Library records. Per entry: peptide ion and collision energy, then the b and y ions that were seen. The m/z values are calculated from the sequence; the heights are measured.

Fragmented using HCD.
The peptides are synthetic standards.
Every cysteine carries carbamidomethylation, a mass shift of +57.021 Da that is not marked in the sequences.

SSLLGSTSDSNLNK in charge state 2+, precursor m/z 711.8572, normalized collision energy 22
```
pic 147.113 intensité 38 y1+,
pic 175.071 intensité 20 b2+,
pic 261.156 intensité 82 y2+,
pic 288.155 intensité 385 b3+,
pic 374.240 intensité 32 y3+,
pic 401.239 intensité 268 b4+,
pic 458.261 intensité 85 b5+,
pic 483.230 intensité 6 y9++,
pic 488.283 intensité 27 y4+,
pic 511.741 intensité 7 y10++,
pic 545.293 intensité 50 b6+,
pic 568.283 intensité 180 y11++,
pic 575.315 intensité 43 y5+,
pic 624.825 intensité 201 y12++,
pic 646.341 intensité 23 b7+,
pic 668.341 intensité 21 y13++,
pic 690.342 intensité 71 y6+,
pic 733.373 intensité 12 b8+,
pic 777.374 intensité 171 y7+,
pic 848.400 intensité 21 b9+,
pic 878.421 intensité 202 y8+,
pic 935.432 intensité 13 b10+,
pic 965.453 intensité 259 y9+,
pic 1022.475 intensité 999 y10+,
pic 1049.475 intensité 11 b11+,
pic 1135.559 intensité 253 y11+,
pic 1162.559 intensité 49 b12+,
pic 1248.643 intensité 12 y12+,
pic 1276.602 intensité 21 b13+
```

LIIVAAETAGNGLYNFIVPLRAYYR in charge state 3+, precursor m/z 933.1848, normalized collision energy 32
```
pic 175.119 intensité 154 y1+,
pic 227.175 intensité 999 b2+,
pic 340.259 intensité 518 b3+,
pic 439.328 intensité 121 b4+,
pic 469.764 intensité 72 y7++,
pic 501.246 intensité 19 y3+,
pic 510.365 intensité 86 b5+,
pic 519.298 intensité 45 y8++,
pic 572.283 intensité 56 y4+,
pic 581.402 intensité 48 b6+,
pic 649.374 intensité 24 y10++,
pic 787.928 intensité 76 y12++,
pic 872.980 intensité 235 y14++,
pic 930.002 intensité 89 y15++,
pic 938.521 intensité 39 y7+,
pic 958.513 intensité 381 y16++,
pic 994.031 intensité 293 y17++,
pic 1044.555 intensité 332 y18++,
pic 1109.076 intensité 244 y19++,
pic 1144.595 intensité 403 y20++,
pic 1180.113 intensité 392 y21++,
pic 1229.647 intensité 197 y22++,
pic 1286.190 intensité 87 y23++
```

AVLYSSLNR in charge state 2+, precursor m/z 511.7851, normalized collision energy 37
```
pic 171.113 intensité 613 b2+,
pic 175.119 intensité 175 y1+,
pic 284.197 intensité 138 b3+,
pic 289.162 intensité 48 y2+,
pic 370.190 intensité 8 y6++,
pic 402.246 intensité 57 y3+,
pic 489.278 intensité 178 y4+,
pic 576.310 intensité 999 y5+,
pic 739.373 intensité 983 y6+,
pic 852.457 intensité 754 y7+,
pic 951.526 intensité 13 y8+
```

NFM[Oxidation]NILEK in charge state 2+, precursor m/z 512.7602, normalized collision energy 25
```
pic 147.113 intensité 220 y1+,
pic 262.119 intensité 272 b2+,
pic 276.155 intensité 224 y2+,
pic 382.205 intensité 38 y6++,
pic 389.239 intensité 253 y3+,
pic 409.154 intensité 117 b3+,
pic 455.739 intensité 709 y7++,
pic 502.324 intensité 71 y4+,
pic 523.197 intensité 43 b4+,
pic 616.366 intensité 430 y5+,
pic 636.281 intensité 105 b5+,
pic 749.365 intensité 51 b6+,
pic 763.402 intensité 999 y6+,
pic 878.408 intensité 35 b7+,
pic 910.470 intensité 67 y7+
```

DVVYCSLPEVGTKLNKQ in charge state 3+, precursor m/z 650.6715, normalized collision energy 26
```
pic 147.076 intensité 206 y1+,
pic 215.103 intensité 751 b2+,
pic 275.171 intensité 42 y2+,
pic 314.171 intensité 440 b3+,
pic 389.214 intensité 25 y3+,
pic 394.735 intensité 14 y7++,
pic 444.269 intensité 32 y8++,
pic 477.234 intensité 58 b4+,
pic 502.298 intensité 19 y4+,
pic 557.317 intensité 439 y10++,
pic 613.859 intensité 110 y11++,
pic 630.393 intensité 14 y5+,
pic 637.265 intensité 24 b5+,
pic 657.375 intensité 419 y12++,
pic 731.441 intensité 12 y6+,
pic 737.390 intensité 926 y13++,
pic 788.462 intensité 108 y7+,
pic 818.922 intensité 999 y14++,
pic 868.456 intensité 374 y15++,
pic 887.531 intensité 45 y8+,
pic 902.469 intensité 23 b16++,
pic 1016.573 intensité 13 y9+,
pic 1113.626 intensité 294 y10+,
pic 1313.742 intensité 19 y12+
```

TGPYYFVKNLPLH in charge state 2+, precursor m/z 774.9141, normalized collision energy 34
```
pic 156.077 intensité 999 y1+,
pic 159.076 intensité 32 b2+,
pic 256.129 intensité 140 b3+,
pic 269.161 intensité 102 y2+,
pic 366.214 intensité 487 y3+,
pic 419.193 intensité 67 b4+,
pic 479.298 intensité 86 y4+,
pic 484.290 intensité 13 y8++,
pic 535.769 intensité 4 b9++,
pic 565.821 intensité 39 y9++,
pic 582.256 intensité 51 b5+,
pic 592.311 intensité 4 b10++,
pic 593.341 intensité 77 y5+,
pic 647.353 intensité 19 y10++,
pic 695.880 intensité 62 y11++,
pic 721.436 intensité 132 y6+,
pic 724.390 intensité 33 y12++,
pic 729.324 intensité 39 b6+,
pic 820.504 intensité 105 y7+,
pic 828.393 intensité 28 b7+,
pic 956.488 intensité 7 b8+,
pic 967.572 intensité 155 y8+,
pic 1070.531 intensité 34 b9+,
pic 1130.636 intensité 92 y9+,
pic 1183.615 intensité 47 b10+,
pic 1280.667 intensité 8 b11+,
pic 1293.699 intensité 33 y10+,
pic 1390.752 intensité 6 y11+,
pic 1393.751 intensité 19 b12+
```

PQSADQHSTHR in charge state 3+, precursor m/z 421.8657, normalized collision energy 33
```
pic 175.119 intensité 942 y1+,
pic 226.119 intensité 477 b2+,
pic 312.178 intensité 289 y2+,
pic 319.162 intensité 284 y5++,
pic 413.226 intensité 393 y3+,
pic 476.223 intensité 106 y8++,
pic 499.215 intensité 274 b5+,
pic 500.258 intensité 999 y4+,
pic 519.739 intensité 340 y9++,
pic 627.273 intensité 112 b6+,
pic 637.316 intensité 420 y5+,
pic 765.375 intensité 108 y6+
```

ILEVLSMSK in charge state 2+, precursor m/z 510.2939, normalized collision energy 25
```
pic 147.113 intensité 17 y1+,
pic 227.175 intensité 381 b2+,
pic 234.145 intensité 26 y2+,
pic 356.218 intensité 109 b3+,
pic 365.185 intensité 21 y3+,
pic 397.210 intensité 4 y7++,
pic 452.217 intensité 95 y4+,
pic 453.752 intensité 52 y8++,
pic 455.286 intensité 41 b4+,
pic 565.301 intensité 147 y5+,
pic 568.370 intensité 11 b5+,
pic 664.370 intensité 207 y6+,
pic 793.412 intensité 999 y7+,
pic 906.496 intensité 251 y8+
```

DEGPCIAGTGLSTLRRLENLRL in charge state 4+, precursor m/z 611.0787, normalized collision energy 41
```
pic 132.102 intensité 44 y1+,
pic 245.077 intensité 180 b2+,
pic 302.098 intensité 37 b3+,
pic 401.287 intensité 10 y3+,
pic 514.314 intensité 18 y13+++,
pic 515.330 intensité 27 y4+,
pic 547.997 intensité 42 y14+++,
pic 567.004 intensité 261 y15+++,
pic 590.683 intensité 999 y16+++,
pic 628.378 intensité 451 y17+++,
pic 644.373 intensité 89 y5+,
pic 681.721 intensité 400 y18+++,
pic 685.915 intensité 29 y11++,
pic 714.072 intensité 132 y19+++,
pic 733.079 intensité 206 y20+++,
pic 757.457 intensité 24 y6+,
pic 770.968 intensité 27 y13++,
pic 821.492 intensité 38 y14++,
pic 850.002 intensité 103 y15++,
pic 885.521 intensité 214 y16++,
pic 942.063 intensité 54 y17++,
pic 1022.078 intensité 28 y18++
```

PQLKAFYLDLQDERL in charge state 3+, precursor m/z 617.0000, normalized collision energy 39
```
pic 132.102 intensité 26 y1+,
pic 226.119 intensité 673 b2+,
pic 288.203 intensité 215 y2+,
pic 339.203 intensité 270 b3+,
pic 343.205 intensité 42 b6++,
pic 417.246 intensité 999 y3+,
pic 424.737 intensité 37 b7++,
pic 467.298 intensité 160 b4+,
pic 532.273 intensité 348 y4+,
pic 538.335 intensité 106 b5+,
pic 538.792 intensité 40 b9++,
pic 660.331 intensité 603 y5+,
pic 685.403 intensité 97 b6+,
pic 773.415 intensité 490 y6+,
pic 848.466 intensité 95 b7+,
pic 888.442 intensité 570 y7+,
pic 961.551 intensité 27 b8+,
pic 1001.526 intensité 179 y8+,
pic 1076.578 intensité 41 b9+,
pic 1164.589 intensité 52 y9+,
pic 1311.658 intensité 26 y10+,
pic 1382.695 intensité 34 y11+,
pic 1510.790 intensité 16 y12+
```